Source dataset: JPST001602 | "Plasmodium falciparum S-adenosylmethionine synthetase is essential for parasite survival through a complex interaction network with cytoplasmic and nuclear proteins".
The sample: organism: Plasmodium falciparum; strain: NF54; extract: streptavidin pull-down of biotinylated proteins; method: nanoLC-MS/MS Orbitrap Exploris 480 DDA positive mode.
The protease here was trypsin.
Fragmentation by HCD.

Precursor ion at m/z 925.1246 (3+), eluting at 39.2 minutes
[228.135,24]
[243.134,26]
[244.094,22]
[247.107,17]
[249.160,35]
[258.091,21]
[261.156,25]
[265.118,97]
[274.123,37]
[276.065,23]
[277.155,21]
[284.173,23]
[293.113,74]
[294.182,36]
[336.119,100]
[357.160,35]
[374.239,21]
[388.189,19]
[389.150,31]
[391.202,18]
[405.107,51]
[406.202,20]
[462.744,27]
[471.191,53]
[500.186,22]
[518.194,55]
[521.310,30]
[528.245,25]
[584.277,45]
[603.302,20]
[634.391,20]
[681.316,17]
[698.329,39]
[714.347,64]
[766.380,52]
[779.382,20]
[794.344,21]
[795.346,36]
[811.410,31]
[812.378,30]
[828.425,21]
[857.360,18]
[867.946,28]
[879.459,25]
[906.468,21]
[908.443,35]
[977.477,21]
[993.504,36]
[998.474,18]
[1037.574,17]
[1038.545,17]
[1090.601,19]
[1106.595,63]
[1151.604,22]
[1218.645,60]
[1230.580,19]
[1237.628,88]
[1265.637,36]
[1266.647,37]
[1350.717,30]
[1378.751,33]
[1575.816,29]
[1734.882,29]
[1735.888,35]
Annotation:
284.173	y2+ +HK
528.245	y4+ +DE
714.347	y6+ +SV
462.744	y8++ +PI
1037.574	y9+ +I
1151.604	y10+ +N
1265.637	y11+ +N
1378.751	y12+ +L
1734.882	y15+ +PC[Carbamidomethyl]V
867.946	y15++
293.113	b2+ +EY
406.202	b3+ +I
906.468	y8-H2O+
388.189	b3-H2O+
794.344	b6-H2O+
265.118	a2+
357.160	int. PC[Carbamidomethyl]V
391.202	int. NYL
698.329	int. PC[Carbamidomethyl]VLNN
1266.647	y11+ M+1
1735.888	y15+ M+1
Proposed peptide: EYIENYLNPC[Carbamidomethyl]VLNNIPISVDEHK - very strong
PTMs: carbamidomethylation on C10
Calculated monoisotopic mass: 2772.3429 Da
Precursor mass error: +3.3 ppm
Matched intensity: 34%
Bonds covered: 11 of 22
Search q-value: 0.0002
Measured neutral mass: 2772.352 Da
Order not shown by the fragments: E1-Y2, E4-N8, P9-V11, P16-I17, S18-V19, D20-E21, H22-K23